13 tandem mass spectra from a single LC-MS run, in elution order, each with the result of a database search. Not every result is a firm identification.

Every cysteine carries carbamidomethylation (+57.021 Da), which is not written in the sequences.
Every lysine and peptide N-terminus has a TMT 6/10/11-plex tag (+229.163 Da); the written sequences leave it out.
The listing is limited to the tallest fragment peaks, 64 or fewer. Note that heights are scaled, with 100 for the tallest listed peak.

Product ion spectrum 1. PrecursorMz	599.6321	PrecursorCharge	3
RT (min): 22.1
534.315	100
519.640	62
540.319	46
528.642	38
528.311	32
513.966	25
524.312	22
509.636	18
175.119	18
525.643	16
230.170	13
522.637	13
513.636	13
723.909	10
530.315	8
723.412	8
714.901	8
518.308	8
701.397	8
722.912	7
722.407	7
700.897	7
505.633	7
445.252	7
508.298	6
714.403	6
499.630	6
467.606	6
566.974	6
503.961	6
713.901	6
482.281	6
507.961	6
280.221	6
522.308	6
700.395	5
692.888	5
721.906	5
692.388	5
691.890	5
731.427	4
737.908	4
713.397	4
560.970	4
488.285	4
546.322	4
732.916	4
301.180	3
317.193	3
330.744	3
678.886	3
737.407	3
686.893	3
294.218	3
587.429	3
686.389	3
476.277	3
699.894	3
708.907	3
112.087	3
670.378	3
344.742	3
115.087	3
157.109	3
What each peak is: y1 at 175.119; y3 at 317.193; y4 at 445.252; y5(2+) at 301.180; b1 at 587.429; b1(2+) at 294.218; b2(2+) at 344.742; y1-H2O at 157.109; y6-H3PO4 at 670.378; p-H3PO4(3+) at 566.974; Imm-R-NH3 at 112.087; cleaved tag at 230.170
Sequences that fit:
* KTS[Phospho]SSS[Phospho]RQAAR (confidence 25%)
* KTSSS[Phospho]S[Phospho]RQAAR (confidence 15%)
* KTSS[Phospho]SS[Phospho]RQAAR (confidence 15%)
* KTS[Phospho]SS[Phospho]SRQAAR (confidence 5%)
* none of these (confidence 40%)
Same sequence; the site is what is uncertain.

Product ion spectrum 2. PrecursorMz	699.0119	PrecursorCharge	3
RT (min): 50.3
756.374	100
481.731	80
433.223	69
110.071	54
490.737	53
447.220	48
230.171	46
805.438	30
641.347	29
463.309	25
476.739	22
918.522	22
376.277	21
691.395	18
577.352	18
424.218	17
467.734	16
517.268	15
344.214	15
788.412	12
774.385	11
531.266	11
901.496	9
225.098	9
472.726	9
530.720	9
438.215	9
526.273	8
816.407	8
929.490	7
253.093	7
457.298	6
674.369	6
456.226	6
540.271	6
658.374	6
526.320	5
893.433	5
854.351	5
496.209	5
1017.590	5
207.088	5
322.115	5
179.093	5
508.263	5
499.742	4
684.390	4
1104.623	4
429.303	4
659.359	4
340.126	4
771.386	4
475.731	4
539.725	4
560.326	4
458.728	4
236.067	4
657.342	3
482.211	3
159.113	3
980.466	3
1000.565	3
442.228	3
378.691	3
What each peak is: y1 at 376.277; y2 at 463.309; y3 at 577.352; y4 at 691.395; y5 at 805.438; y6 at 918.522; y7 at 1017.590; y8 at 1104.623; b1 at 344.214; b2 at 457.298; b5 at 854.351; b6(2+) at 496.209; b7(2+) at 539.725; y3-NH3 at 560.326; y4-NH3 at 674.369; y5-NH3 at 788.412; y6-NH3 at 901.496; y7-NH3 at 1000.565; b3-H3PO4 at 526.320; b4-H3PO4 at 641.347; b5-H3PO4 at 756.374; b6-H3PO4 at 893.433; b6-H3PO4(2+) at 447.220; b7-H3PO4 at 980.466; b7-H3PO4(2+) at 490.737; b7-H2O(2+) at 530.720; b8-H3PO4(2+) at 540.271; a2 at 429.303; internal HS-H2O at 207.088; internal HS at 225.098; internal DH at 253.093; internal DHS-H2O at 322.115; internal DHS at 340.126; Imm-H at 110.071; cleaved tag at 230.171
Sequences that fit:
* NIS[Phospho]DDHSVLNNNSK (confidence 99%)

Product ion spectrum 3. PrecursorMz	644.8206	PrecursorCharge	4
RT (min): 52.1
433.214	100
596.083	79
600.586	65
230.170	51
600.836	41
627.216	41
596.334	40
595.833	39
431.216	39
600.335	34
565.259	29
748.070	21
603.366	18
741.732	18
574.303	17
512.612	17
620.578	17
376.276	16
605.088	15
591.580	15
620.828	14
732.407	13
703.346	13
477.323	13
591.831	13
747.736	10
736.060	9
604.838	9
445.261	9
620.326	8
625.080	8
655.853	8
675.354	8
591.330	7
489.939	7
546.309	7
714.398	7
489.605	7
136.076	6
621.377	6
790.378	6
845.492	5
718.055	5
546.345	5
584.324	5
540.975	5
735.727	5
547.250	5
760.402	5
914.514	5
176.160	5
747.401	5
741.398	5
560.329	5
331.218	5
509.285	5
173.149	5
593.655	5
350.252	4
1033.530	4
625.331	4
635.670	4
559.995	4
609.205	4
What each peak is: y1 at 376.276; y2 at 477.323; b1 at 331.218; b2 at 445.261; b3 at 574.303; b4 at 703.346; b5 at 790.378; b7(2+) at 655.853; b8(3+) at 489.605; y3-H3PO4 at 546.345; y4-H3PO4 at 603.366; y5-H3PO4 at 732.407; y6-H3PO4 at 845.492; a3 at 546.309; a4 at 675.354; p-H3PO4(4+) at 620.326; Imm-Y at 136.076; cleaved tag at 230.170; b8(3+) iso1 at 489.939; p-H3PO4(4+) iso1 at 620.578; p-H3PO4(4+) iso2 at 620.828
Sequences that fit:
* TNEESYKRS[Phospho]IEGS[Phospho]TK (confidence 80%)
* TNEESY[Phospho]KRSIEGS[Phospho]TK (confidence 10%)
Same sequence; the site is what is uncertain.

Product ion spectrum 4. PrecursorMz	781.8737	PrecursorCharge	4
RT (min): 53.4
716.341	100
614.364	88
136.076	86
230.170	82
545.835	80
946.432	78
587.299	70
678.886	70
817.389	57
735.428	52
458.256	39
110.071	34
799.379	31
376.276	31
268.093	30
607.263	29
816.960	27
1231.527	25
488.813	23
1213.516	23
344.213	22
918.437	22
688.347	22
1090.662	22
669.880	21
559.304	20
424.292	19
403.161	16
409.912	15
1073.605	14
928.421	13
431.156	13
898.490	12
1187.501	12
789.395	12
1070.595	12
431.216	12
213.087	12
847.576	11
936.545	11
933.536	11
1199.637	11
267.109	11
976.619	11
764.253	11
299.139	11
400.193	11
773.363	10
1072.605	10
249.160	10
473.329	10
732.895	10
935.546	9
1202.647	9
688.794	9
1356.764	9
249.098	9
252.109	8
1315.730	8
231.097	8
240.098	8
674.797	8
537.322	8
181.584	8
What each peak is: y1 at 376.276; y3 at 847.576; y3(2+) at 424.292; y4 at 976.619; y4(2+) at 488.813; y5 at 1090.662; y5(2+) at 545.835; y6(2+) at 614.364; y6(3+) at 409.912; y7 at 1356.764; y7(2+) at 678.886; y8(2+) at 735.428; y9(2+) at 816.960; y10(2+) at 898.490; b1 at 344.213; b2 at 458.256; b3 at 587.299; b4 at 716.341; b5 at 817.389; b6 at 946.432; y5-NH3(2+) at 537.322; y7-H2O(2+) at 669.880; b5-H2O at 799.379; b6-H2O at 928.421; b9-H3PO4 at 1231.527; a3 at 559.304; a4 at 688.347; a5 at 789.395; a6 at 918.437; internal ET-H2O at 213.087; internal ET at 231.097; internal EH-H2O at 249.098; internal HN at 252.109; internal EH at 267.109; Imm-H at 110.071; Imm-Y at 136.076; cleaved tag at 230.170
Sequences that fit:
* NNEETETS[Phospho]DYYIEHNENKK (confidence 85%)
* NNEETET[Phospho]SDYYIEHNENKK (confidence 10%)
Same sequence; the site is what is uncertain.

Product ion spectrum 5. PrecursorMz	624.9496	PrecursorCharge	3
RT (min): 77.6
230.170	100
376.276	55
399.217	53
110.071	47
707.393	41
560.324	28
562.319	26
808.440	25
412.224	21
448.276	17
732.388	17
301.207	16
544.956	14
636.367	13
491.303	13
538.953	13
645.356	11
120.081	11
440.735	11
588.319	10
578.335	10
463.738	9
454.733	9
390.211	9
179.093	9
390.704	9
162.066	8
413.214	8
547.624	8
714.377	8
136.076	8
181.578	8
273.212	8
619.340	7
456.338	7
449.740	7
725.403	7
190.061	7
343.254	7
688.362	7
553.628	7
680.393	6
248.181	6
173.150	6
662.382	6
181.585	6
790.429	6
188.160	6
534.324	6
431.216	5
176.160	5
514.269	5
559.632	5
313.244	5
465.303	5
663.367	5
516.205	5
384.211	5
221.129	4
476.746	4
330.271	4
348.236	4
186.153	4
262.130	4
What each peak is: y1 at 376.276; y2 at 491.303; y3 at 578.335; y4 at 725.403; b1 at 301.207; b2 at 448.276; b3 at 562.319; b4 at 663.367; y3-H2O at 560.324; y4-H2O at 707.393; y5-H3PO4 at 808.440; b4-H2O at 645.356; b5-H3PO4 at 732.388; a1 at 273.212; a3 at 534.324; Imm-H at 110.071; Imm-F at 120.081; cleaved tag at 230.170
Sequences that fit:
* AFNTS[Phospho]HT[Phospho]FSDK (confidence 55%)
* AFNTS[Phospho]HTFS[Phospho]DK (confidence 35%)
Same sequence; the site is what is uncertain.

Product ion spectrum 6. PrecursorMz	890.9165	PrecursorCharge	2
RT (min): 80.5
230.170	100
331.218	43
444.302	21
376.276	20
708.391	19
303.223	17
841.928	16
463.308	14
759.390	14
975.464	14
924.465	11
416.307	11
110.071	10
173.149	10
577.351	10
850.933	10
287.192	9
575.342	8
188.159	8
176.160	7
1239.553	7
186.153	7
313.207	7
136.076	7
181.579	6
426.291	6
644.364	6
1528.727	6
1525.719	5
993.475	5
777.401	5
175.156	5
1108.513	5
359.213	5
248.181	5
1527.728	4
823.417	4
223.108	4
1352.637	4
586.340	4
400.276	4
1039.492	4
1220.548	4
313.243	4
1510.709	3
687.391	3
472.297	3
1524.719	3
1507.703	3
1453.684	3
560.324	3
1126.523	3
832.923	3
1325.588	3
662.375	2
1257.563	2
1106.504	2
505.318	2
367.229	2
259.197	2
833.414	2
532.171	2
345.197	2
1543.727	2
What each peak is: y1 at 376.276; y2 at 463.308; y3 at 577.351; y4 at 708.391; y5 at 823.417; y6 at 924.465; y7 at 1039.492; b1 at 331.218; b2 at 444.302; b3 at 575.342; y3-NH3 at 560.324; y8-H3PO4 at 1108.513; y9-H3PO4 at 1239.553; y10-H3PO4 at 1352.637; b2-H2O at 426.291; b4-H3PO4 at 644.364; b5-H3PO4 at 759.390; b7-H3PO4 at 975.464; b8-H3PO4 at 1106.504; b9-H3PO4 at 1220.548; a1 at 303.223; a2 at 416.307; p-H3PO4(2+) at 841.928; cleaved tag at 230.170
Sequences that fit:
* TIMS[Phospho]DTDMNSK (confidence 90%)
* TIMSDT[Phospho]DMNSK (confidence 10%)
Same sequence; the site is what is uncertain.

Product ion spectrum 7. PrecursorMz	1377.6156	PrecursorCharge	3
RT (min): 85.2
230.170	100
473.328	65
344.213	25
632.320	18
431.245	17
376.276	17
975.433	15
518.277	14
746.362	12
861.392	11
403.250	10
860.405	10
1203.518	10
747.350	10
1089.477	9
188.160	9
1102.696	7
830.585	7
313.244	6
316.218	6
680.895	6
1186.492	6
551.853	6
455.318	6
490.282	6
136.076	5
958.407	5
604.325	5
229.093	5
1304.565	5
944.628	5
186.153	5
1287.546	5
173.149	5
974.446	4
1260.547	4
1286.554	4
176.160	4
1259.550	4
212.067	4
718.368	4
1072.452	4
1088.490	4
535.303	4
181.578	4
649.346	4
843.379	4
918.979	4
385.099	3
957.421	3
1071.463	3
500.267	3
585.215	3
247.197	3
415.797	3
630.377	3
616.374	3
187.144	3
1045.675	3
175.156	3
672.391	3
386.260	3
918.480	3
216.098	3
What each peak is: y1 at 376.276; y2 at 473.328; y3 at 830.585; y3(2+) at 415.797; y4 at 944.628; y5 at 1045.675; y6 at 1102.696; y6(2+) at 551.853; y7(2+) at 616.374; y8(2+) at 680.895; b1 at 344.213; b2 at 431.245; b3 at 518.277; b4 at 632.320; b5 at 746.362; b6 at 860.405; b7 at 974.446; b8 at 1088.490; y2-H2O at 455.318; y12-H3PO4(2+) at 918.480; b3-H2O at 500.267; b6-NH3 at 843.379; b7-NH3 at 957.421; b8-NH3 at 1071.463; b10-NH3 at 1286.554; a1 at 316.218; a2 at 403.250; a3 at 490.282; a4 at 604.325; a5 at 718.368; internal NT at 216.098; internal NN at 229.093; internal GTNK at 630.377; Imm-Y at 136.076; cleaved tag at 230.170; y12-H3PO4(2+) iso1 at 918.979
Sequences that fit:
* NSSNNNNNNTIVDIS[Phospho]DGDYT[Phospho]NDEEGTNKPK (confidence 50%)
* NSSNNNNNNT[Phospho]IVDISDGDYT[Phospho]NDEEGTNKPK (confidence 25%)
* NSSNNNNNNTIVDIS[Phospho]DGDY[Phospho]TNDEEGTNKPK (confidence 10%)
* NSSNNNNNNTIVDISDGDY[Phospho]T[Phospho]NDEEGTNKPK (confidence 5%)
Same sequence; the site is what is uncertain.

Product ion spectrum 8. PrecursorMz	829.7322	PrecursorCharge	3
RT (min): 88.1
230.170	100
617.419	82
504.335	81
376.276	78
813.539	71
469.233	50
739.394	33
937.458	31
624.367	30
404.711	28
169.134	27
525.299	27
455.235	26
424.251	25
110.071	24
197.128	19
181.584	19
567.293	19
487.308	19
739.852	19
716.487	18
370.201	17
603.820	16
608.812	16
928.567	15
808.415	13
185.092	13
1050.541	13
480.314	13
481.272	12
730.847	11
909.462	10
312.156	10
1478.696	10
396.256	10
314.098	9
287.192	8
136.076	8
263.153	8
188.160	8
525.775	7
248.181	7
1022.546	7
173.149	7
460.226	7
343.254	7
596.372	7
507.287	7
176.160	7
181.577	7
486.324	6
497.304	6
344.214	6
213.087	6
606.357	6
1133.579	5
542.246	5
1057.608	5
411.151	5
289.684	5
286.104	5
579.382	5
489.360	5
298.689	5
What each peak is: y1 at 376.276; y2 at 504.335; y3 at 617.419; y4 at 716.487; y5 at 813.539; y6 at 928.567; y7 at 1057.608; b1 at 287.192; b2 at 424.251; b3 at 525.299; b3(2+) at 263.153; b4 at 624.367; b5 at 739.394; b5(2+) at 370.201; y2-H2O at 486.324; y2-NH3 at 487.308; b3-H2O at 507.287; b4-H2O at 606.357; b6-H3PO4 at 808.415; b6-H3PO4(2+) at 404.711; b7-H3PO4 at 937.458; b7-H3PO4(2+) at 469.233; b8-H3PO4 at 1050.541; b8-H3PO4(2+) at 525.775; a2 at 396.256; a3 at 497.304; a4 at 596.372; internal PV-CO at 169.134; internal DP-CO at 185.092; internal PV at 197.128; internal DP at 213.087; internal DPV at 312.156; Imm-H at 110.071; cleaved tag at 230.170
Sequences that fit:
* GHTVDS[Phospho]ELT[Phospho]TEDPVIQK (confidence 60%)
* GHTVDS[Phospho]ELTT[Phospho]EDPVIQK (confidence 40%)
Same sequence; the site is what is uncertain.

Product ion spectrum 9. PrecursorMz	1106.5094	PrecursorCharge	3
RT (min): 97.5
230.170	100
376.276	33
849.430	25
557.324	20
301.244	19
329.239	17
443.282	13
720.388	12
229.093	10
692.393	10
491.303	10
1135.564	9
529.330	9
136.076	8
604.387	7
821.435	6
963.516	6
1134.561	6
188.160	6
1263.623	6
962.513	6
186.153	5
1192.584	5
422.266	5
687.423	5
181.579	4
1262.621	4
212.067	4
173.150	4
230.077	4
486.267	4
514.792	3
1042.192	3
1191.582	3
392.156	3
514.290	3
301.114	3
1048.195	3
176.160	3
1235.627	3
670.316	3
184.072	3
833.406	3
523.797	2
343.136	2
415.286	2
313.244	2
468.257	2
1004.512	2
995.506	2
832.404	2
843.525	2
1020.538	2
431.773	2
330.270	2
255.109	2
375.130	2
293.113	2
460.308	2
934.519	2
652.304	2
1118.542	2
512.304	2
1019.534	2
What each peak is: y1 at 376.276; y2 at 491.303; y3 at 604.387; b1 at 329.239; b2 at 443.282; b3 at 557.324; b4 at 720.388; b5 at 849.430; b6 at 962.513; b7 at 1019.534; b8 at 1134.561; b9 at 1191.582; b10 at 1262.621; y4-H3PO4 at 687.423; y5-H3PO4 at 843.525; y5-H3PO4(2+) at 422.266; b5-NH3 at 832.404; a1 at 301.244; a2 at 415.286; a3 at 529.330; a4 at 692.393; a5 at 821.435; a6 at 934.519; internal NN at 229.093; internal GDG at 230.077; internal YE at 293.113; internal GDGA at 301.114; internal NNN at 343.136; internal NNY at 392.156; Imm-Y at 136.076; cleaved tag at 230.170; b6 iso1 at 963.516; b7 iso1 at 1020.538; b9 iso1 at 1192.584; b10 iso1 at 1263.623
Sequences that fit:
* VNNYEIGDGAINNNVY[Phospho]DSDRT[Phospho]IDK (confidence 60%)
* VNNYEIGDGAINNNVYDS[Phospho]DRT[Phospho]IDK (confidence 35%)
Same sequence; the site is what is uncertain.

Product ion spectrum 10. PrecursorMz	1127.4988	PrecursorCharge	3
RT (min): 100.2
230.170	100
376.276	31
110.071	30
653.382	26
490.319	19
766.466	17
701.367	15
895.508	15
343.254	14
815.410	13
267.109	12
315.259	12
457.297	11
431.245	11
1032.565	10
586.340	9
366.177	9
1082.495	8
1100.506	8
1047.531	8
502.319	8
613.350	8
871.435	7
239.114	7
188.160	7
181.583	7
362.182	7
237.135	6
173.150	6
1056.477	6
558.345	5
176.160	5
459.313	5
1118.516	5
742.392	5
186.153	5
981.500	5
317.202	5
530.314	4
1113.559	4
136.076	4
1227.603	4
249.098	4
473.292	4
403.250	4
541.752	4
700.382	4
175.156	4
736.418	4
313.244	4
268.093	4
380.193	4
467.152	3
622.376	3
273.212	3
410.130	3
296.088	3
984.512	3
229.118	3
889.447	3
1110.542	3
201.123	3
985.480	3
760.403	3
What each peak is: y1 at 376.276; y2 at 490.319; y3 at 653.382; y4 at 766.466; y5 at 895.508; y6 at 1032.565; b1 at 343.254; b2 at 457.297; b3 at 586.340; b4 at 700.382; y2-NH3 at 473.292; a1 at 315.259; a3 at 558.345; internal HEI-H2O at 362.182; internal EVH at 366.177; internal HEI at 380.193; internal IES[Phospho] at 410.130; Imm-H at 110.071; Imm-Y at 136.076; cleaved tag at 230.170
Sequences that fit:
* INENNTS[Phospho]DIES[Phospho]DNGEVEVHEIYNK (confidence 30%)
* INENNT[Phospho]S[Phospho]DIESDNGEVEVHEIYNK (confidence 30%)
* INENNT[Phospho]SDIES[Phospho]DNGEVEVHEIYNK (confidence 25%)
Same sequence; the site is what is uncertain.

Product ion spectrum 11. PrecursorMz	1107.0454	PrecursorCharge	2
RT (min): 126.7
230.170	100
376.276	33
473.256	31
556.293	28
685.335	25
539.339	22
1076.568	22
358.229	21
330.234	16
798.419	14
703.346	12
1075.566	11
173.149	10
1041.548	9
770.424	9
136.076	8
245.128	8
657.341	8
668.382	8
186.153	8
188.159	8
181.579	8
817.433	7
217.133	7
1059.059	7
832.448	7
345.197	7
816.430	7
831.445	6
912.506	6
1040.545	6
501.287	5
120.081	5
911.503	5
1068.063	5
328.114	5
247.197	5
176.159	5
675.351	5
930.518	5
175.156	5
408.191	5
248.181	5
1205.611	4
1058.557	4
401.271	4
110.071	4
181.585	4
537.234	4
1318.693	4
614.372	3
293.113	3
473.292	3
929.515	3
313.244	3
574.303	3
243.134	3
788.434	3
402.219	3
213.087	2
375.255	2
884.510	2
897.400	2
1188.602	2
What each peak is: y1 at 376.276; y2 at 539.339; y3 at 668.382; y4 at 831.445; y6 at 1075.566; b1 at 358.229; b2 at 473.256; b3-H3PO4 at 556.293; b4-H3PO4 at 685.335; b5-H3PO4 at 798.419; b6-H3PO4 at 911.503; b7-H3PO4 at 1040.545; a1 at 330.234; internal PF-CO at 217.133; internal EI at 243.134; internal PF at 245.128; internal YE at 293.113; internal PFY at 408.191; internal T[Phospho]EII at 537.234; Imm-F at 120.081; Imm-Y at 136.076; cleaved tag at 230.170; b6-H3PO4 iso1 at 912.506
Sequences that fit:
* QDT[Phospho]EIIEPFYEYK (confidence 65%)
* QDTEIIEPFY[Phospho]EYK (confidence 30%)
Same sequence; the site is what is uncertain.

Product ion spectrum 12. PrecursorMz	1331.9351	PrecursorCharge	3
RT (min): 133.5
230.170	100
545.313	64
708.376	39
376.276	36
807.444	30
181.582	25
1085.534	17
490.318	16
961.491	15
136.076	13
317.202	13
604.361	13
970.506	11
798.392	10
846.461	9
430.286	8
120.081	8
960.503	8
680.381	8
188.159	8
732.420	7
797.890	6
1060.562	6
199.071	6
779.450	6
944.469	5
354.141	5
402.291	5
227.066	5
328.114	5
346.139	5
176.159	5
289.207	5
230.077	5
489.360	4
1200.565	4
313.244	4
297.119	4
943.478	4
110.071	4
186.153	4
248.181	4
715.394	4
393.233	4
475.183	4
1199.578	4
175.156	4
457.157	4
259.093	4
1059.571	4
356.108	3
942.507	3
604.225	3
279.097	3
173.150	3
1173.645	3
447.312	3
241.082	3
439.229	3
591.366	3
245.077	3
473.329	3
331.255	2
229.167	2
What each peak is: y1 at 376.276; y2 at 490.318; y3 at 604.361; y4 at 732.420; y5 at 846.461; y6 at 960.503; y7 at 1059.571; b1 at 317.202; b2 at 430.286; b3 at 545.313; b4 at 708.376; b5 at 807.444; b6 at 970.506; b7 at 1085.534; b8 at 1199.578; y4-NH3 at 715.394; y6-NH3 at 943.478; a1 at 289.207; a2 at 402.291; a4 at 680.381; a5 at 779.450; a6 at 942.507; internal DE-H2O at 227.066; internal DN at 230.077; internal EE-H2O at 241.082; internal DE at 245.077; internal EE at 259.093; internal DY at 279.097; Imm-F at 120.081; Imm-Y at 136.076; cleaved tag at 230.170
Sequences that fit:
* SIDYVYDNTS[Phospho]NDNNYFTDEELLVNNQNNK (confidence 35%)
* SIDYVYDNT[Phospho]SNDNNYFTDEELLVNNQNNK (confidence 30%)
* SIDYVYDNTSNDNNYFT[Phospho]DEELLVNNQNNK (confidence 20%)
* SIDYVYDNTSNDNNY[Phospho]FTDEELLVNNQNNK (confidence 10%)
Same sequence; the site is what is uncertain.

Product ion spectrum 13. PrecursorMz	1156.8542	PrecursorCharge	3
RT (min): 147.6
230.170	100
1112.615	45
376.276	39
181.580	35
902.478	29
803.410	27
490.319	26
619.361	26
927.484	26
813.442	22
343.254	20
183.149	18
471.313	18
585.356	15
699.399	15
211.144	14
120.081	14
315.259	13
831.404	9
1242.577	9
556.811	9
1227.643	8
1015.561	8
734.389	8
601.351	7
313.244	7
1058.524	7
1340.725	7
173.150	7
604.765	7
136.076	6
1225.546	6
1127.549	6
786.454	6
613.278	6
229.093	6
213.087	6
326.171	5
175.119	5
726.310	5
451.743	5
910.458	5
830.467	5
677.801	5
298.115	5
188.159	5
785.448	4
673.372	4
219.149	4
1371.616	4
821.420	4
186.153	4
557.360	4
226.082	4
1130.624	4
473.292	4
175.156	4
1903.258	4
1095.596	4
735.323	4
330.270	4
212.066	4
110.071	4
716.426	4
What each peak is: y1 at 376.276; y2 at 490.319; y3 at 619.361; y4 at 734.389; b1 at 343.254; b2 at 471.313; b3 at 585.356; b4 at 699.399; b5 at 813.442; b6 at 927.484; b7 at 1058.524; y2-NH3 at 473.292; y3-H2O at 601.351; y5-H3PO4 at 803.410; y6-H3PO4 at 902.478; y6-H3PO4(2+) at 451.743; y7-H3PO4 at 1015.561; y8-H3PO4 at 1112.615; y8-H3PO4(2+) at 556.811; y9-H3PO4 at 1227.643; y10-H3PO4 at 1340.725; b6-NH3 at 910.458; b8-H3PO4 at 1127.549; b9-H3PO4 at 1242.577; b10-H3PO4 at 1371.616; a1 at 315.259; a3 at 557.360; a5 at 785.448; internal PL-CO at 183.149; internal PL at 211.144; internal DP at 213.087; internal NN at 229.093; internal LDP at 326.171; Imm-F at 120.081; cleaved tag at 230.170
Sequences that fit:
* IQNNNNMS[Phospho]DENNSFVLDPLVS[Phospho]DENK (confidence 95%)

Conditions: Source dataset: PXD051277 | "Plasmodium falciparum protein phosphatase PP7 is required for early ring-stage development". The biological material was derived from Plasmodium falciparum 3D7. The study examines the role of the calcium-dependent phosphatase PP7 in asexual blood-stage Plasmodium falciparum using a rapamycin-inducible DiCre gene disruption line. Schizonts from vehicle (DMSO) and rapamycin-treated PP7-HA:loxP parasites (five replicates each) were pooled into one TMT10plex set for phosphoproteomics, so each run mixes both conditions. Sample details: strain: 3D7 DiCre PP7-HA:loxP; material: schizonts (saponin-lysed parasite pellet); medium: RPMI 1640 with Albumax II in human erythrocytes; extract: SMOAC phosphopeptide enrichment, basic reversed-phase fractionation; tmt channels: vehicle (DMSO) vs rapamycin-induced PP7 disruption, 5 each; fraction: fraction 4. Digested with trypsin. The peptide ions were fragmented by HCD; the mass spectrometer was Orbitrap Eclipse.